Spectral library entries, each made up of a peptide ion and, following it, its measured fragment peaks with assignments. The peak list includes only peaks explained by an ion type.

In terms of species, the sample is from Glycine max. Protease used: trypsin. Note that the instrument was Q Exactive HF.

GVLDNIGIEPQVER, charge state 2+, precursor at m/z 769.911
129.102 45 a2
157.097 6 b2
171.113 4 int. IG
175.119 21 y1
200.140 6 int. NI-CO
201.124 15 int. LD-CO
226.119 4 int. PQ
228.133 9 int. NI
229.118 14 int. LD
230.077 11 int. DN
343.161 20 int. LDN
454.228 6 int. EPQV
482.223 10 b5-NH3
595.308 10 b6-NH3
628.340 46 y5
757.383 25 y6
870.454 16 y7
927.487 100 y8
1040.561 16 y9
1154.603 12 y10
1269.621 11 y11
ID confidence: 99%

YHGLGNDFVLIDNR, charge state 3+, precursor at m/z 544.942
120.081 100 imm F
136.075 11 imm Y
143.118 11 int. GL-CO
158.092 5 y1-NH3
171.113 6 int. GL
175.119 17 y1
199.180 26 int. LI-CO
227.175 16 int. LI
272.135 19 y2-NH3
273.134 6 a2
289.162 95 y2
301.129 28 b2
358.150 13 b3
387.160 5 y3-NH3
404.188 30 y3
471.234 7 b4
517.273 51 y4
528.253 6 b5
630.357 91 y5
642.298 7 b6
729.425 31 y6
757.325 49 b7
904.393 29 b8
1003.468 10 b9
ID confidence: 99%

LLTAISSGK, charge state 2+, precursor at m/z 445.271
74.061 4 imm T
84.081 7 imm K-NH3
86.097 100 imm L/I
129.102 12 y1-H2O
130.087 3 y1-NH3
145.097 7 int. TA-CO
147.113 6 y1
173.092 6 int. TA
173.128 3 int. IS-CO
199.180 38 a2
201.124 2 int. IS
204.134 6 y2
227.175 10 b2
291.166 8 y3
378.198 15 y4
491.283 7 y5
562.320 7 y6
663.366 17 y7
ID confidence: 99%

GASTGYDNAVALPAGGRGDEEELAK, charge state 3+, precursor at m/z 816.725
171.112 11 int. AV
198.087 17 b3-H2O
216.098 10 b3
218.150 33 y2
230.076 11 int. DN
242.149 11 int. AVA
285.155 10 int. NAV
299.134 16 b4-H2O
301.113 20 int. DNA
331.232 15 y3
356.155 9 b5-H2O
356.193 9 int. NAVA
400.182 10 int. DNAV
460.275 8 y4
664.824 54 y13 2+
721.368 16 y14 2+
756.884 45 y15 2+
806.418 31 y16 2+
841.935 12 y17 2+
898.954 12 y18 2+
899.461 15 y18 2+ 13C
956.475 13 y19 2+
956.974 19 y19 2+ 13C
1066.523 8 y21 2+
1328.643 100 y13
1441.716 14 y14
1512.765 25 y15
ID confidence: 99%

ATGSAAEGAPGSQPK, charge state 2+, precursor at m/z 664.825
101.072 7 imm Q
129.102 20 y1-H2O
145.097 21 a2
147.113 9 y1
155.081 19 b2-H2O
159.077 8 int. TG
173.092 32 b2
198.087 11 int. SQ-H2O
212.102 10 b3-H2O
216.097 11 int. SQ
244.165 30 y2
258.109 7 int. AEG
272.125 9 int. AAE
287.135 7 int. GSAA
299.134 21 b4-H2O
317.147 7 b4
370.172 60 b5-H2O
613.331 100 y6
684.367 9 y7
741.385 37 y8
941.461 21 y10
ID confidence: 99%